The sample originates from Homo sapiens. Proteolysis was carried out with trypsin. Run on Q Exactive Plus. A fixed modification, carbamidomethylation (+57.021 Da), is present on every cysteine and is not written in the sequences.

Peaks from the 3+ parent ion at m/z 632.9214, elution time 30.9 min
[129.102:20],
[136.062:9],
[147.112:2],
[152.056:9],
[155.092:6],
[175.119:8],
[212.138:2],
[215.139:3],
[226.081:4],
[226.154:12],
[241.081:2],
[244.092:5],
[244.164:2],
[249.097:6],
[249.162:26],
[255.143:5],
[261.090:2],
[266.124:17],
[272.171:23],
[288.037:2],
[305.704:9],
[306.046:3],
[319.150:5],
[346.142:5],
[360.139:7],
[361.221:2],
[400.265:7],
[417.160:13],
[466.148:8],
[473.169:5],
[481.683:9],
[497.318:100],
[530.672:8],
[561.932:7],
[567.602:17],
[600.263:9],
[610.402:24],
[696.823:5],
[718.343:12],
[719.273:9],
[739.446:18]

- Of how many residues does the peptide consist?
  15 residues.

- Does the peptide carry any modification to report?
  Yes, record phosphorylation on S4 and phosphorylation on S6.

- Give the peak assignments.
  175.119 = y1, 226.081 = internal EN-H2O, 226.154 = internal PK, 244.092 = internal EN, 249.097 = b2-NH3, 249.162 = y4(2+), 255.143 = y2-NH3, 266.124 = b2, 272.171 = y2, 305.704 = y5(2+), 319.150 = b3-H2O, 361.221 = y6-H2O(2+), 400.265 = y3, 466.148 = b8-H3PO4(2+), 497.318 = y4, 530.672 = b9-H3PO4(2+), 600.263 = prec-H3PO4(3+), 610.402 = y5, 739.446 = y6

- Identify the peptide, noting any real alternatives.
  1) HQAS(ph)DS(ph)ENEELPKPR - 0.99

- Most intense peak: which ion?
  That's y4 at m/z 497.318, in other words the last 4 residues (PKPR), charge 1+.

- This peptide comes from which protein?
  Protein IWS1 homolog (IWS1, Q96ST2), residues 232 to 246.